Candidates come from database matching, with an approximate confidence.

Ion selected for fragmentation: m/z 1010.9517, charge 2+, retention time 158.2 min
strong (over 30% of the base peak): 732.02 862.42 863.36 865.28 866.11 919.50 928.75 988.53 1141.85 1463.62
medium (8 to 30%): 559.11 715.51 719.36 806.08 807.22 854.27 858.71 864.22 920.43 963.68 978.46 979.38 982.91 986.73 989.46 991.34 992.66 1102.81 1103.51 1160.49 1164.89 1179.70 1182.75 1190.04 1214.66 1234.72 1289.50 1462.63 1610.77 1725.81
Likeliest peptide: [TMT6plex]-EGGAGGGFGSPMDIFDMF (prob. 0.90)
Mods: a TMT 6/10/11-plex tag on the N-terminus | Elemental formula: C87[13C]4H130N19[15N]O28S2 | Share of listed intensity explained: 27% | Backbone bonds with an ion: 6 of 17 | Neutral mass: 2019.889 Da | Termini: one end was not made by the enzyme
Annotation: 559.11 is y_4; 715.51 is b_7; 862.42 is b_8; 919.50 is b_9; 920.43 is b_9 isotope; 978.46 is a_10; 988.53 is b_10-H2O; 989.46 is b_10-H2O isotope; 1103.51 is b_11; 1234.72 is b_12; 1462.63 is b_14

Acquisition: Sample from Homo sapiens. Proteolytic enzyme: trypsin. The instrument in this experiment was Orbitrap Fusion Lumos; ions were fragmented by CID. Fragment tolerance: 0.5 m/z.